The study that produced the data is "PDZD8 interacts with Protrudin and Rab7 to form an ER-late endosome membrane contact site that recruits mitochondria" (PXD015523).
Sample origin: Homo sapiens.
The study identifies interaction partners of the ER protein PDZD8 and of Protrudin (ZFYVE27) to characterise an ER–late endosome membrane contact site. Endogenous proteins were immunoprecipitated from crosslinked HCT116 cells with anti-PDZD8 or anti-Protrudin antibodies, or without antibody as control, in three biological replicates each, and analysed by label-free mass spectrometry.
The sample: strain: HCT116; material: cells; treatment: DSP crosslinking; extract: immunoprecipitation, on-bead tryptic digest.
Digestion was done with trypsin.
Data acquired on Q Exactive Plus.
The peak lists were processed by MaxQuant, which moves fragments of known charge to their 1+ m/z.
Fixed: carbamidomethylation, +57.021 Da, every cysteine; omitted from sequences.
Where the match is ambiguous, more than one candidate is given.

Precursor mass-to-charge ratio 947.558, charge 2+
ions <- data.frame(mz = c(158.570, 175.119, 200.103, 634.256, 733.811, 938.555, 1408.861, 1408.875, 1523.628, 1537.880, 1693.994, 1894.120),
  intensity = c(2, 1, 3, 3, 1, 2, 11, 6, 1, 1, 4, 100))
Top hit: TVGVEPAADGKGVVVVIKR
Chance of being right: 60%
Alternatives: other [40%]
Measured neutral mass: 1893.101 Da
Assignments: precursor 1894.12 | y14 1408.86 | y17 1693.99 | precursor-18^2+ 938.56 | y1 175.12 | y15 1537.88